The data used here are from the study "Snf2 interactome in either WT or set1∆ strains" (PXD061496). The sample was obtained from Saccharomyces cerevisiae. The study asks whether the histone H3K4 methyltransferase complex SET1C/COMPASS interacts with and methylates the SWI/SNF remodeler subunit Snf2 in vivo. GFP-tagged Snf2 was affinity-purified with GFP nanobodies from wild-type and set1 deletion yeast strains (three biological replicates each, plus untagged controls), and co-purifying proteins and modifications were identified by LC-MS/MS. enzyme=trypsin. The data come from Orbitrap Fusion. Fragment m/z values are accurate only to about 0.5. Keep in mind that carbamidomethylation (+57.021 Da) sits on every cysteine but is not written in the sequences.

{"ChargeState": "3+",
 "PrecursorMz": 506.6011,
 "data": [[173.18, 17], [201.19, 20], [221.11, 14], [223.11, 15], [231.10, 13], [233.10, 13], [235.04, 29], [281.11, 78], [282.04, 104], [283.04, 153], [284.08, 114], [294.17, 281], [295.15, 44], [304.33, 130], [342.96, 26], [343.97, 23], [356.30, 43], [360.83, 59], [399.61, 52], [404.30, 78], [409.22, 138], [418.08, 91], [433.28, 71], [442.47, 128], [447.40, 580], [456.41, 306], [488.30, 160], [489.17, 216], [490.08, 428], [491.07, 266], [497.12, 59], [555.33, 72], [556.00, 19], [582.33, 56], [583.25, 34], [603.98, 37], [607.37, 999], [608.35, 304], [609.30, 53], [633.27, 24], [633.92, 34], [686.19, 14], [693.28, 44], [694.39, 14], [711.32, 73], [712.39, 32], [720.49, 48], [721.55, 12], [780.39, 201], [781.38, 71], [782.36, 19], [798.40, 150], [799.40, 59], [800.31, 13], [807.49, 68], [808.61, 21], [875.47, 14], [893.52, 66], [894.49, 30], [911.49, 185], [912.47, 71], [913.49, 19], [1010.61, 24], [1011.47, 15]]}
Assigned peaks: y2 +FK at 294.17 | y3 +D at 409.22 | y5 +VV at 607.37 | y5^2 at 304.33 | y6 +I at 720.49 | y6^2 at 360.83 | y7 +S at 807.49 | y7^2 at 404.30 | b2 +FS at 235.04 | b5 +SFI at 582.33 | b6 +E at 711.32 | b6^2 at 356.30 | b7 +S at 798.40 | b7^2 at 399.61 | b8 +I at 911.49 | b8^2 at 456.41 | b9 +V at 1010.61 | b10^2 +V at 555.33 | b7-18 at 780.39 | b8-18 at 893.52 | b8-18^2 at 447.40 | b11-18^2 at 603.98 | y5 13C at 608.35 | b6 13C at 712.39 | y6 13C at 721.55 | b7-18 13C at 781.38 | b7 13C at 799.40 | y7 13C at 808.61 | b8-18 13C at 894.49 | b8 13C at 912.47 | b9 13C at 1011.47
Peptide call: FSSFIESIVVDFK (confidence 99%)
Error: +0.1 ppm | Bonds covered: 8 of 12 | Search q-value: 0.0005